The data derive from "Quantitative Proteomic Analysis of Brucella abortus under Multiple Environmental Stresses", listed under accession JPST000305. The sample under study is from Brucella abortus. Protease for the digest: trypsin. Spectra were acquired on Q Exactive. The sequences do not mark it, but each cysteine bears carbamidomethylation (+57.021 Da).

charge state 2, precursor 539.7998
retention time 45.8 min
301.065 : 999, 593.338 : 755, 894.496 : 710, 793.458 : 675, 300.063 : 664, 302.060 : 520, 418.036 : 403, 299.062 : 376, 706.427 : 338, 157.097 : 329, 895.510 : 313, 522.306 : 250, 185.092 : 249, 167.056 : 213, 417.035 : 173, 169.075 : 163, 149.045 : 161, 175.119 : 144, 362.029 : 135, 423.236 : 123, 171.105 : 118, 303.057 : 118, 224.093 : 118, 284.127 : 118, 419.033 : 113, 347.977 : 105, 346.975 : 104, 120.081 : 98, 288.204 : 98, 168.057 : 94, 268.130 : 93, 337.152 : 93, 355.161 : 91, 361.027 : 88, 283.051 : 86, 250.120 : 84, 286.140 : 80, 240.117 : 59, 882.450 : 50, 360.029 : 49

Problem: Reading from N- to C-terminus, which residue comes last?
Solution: Arginine, symbol R.

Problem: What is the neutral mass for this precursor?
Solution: (m/z − 1.00728) × 2 = 1077.585 Da.

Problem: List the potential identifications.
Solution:
* SPTSLAVTFR (secure)

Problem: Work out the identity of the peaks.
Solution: {"120.081": "imm F", "157.097": "a2", "175.119": "y1", "185.092": "b2", "268.130": "b3-18", "286.140": "b3", "355.161": "b4-18", "423.236": "y3", "522.306": "y4", "593.338": "y5", "706.427": "y6", "793.458": "y7", "894.496": "y8"}